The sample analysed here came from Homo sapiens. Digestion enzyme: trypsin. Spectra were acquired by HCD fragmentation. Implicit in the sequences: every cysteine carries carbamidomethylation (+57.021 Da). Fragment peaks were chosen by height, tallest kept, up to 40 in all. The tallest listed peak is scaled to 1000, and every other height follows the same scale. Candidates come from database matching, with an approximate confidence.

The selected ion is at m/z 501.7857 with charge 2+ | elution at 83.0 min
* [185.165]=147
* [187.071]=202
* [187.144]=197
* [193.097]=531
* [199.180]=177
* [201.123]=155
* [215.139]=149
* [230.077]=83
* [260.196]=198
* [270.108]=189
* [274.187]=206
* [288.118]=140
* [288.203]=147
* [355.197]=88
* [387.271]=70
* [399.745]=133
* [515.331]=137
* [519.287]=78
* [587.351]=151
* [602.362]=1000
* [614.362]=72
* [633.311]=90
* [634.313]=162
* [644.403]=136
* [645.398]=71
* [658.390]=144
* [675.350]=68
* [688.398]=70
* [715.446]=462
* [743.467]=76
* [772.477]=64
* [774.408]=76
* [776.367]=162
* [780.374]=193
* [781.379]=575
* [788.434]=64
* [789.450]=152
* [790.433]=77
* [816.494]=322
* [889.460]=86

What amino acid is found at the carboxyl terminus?
Arginine (R).

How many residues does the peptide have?
It contains 9 residues.

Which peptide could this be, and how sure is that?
{"N(deam)ATLSQVLR": "almost certain"}

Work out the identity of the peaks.
187.071	b(2)
270.108	b(3)-H2O
288.118	b(3)
288.203	y(2)
387.271	y(3)
399.745	y(7)-H2O++
515.331	y(4)
602.362	y(5)
715.446	y(6)
816.494	y(7)

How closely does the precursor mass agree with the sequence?
Against the calculated m/z of 501.7826, the error is +6.3 ppm.

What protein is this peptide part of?
Protein FAM114A2 (FAM114A2, Q9NRY5), residues 205 to 213.

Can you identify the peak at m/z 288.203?
The ion observed at m/z 288.203 is y(2). It represents the last 2 residues (LR), charge 1+.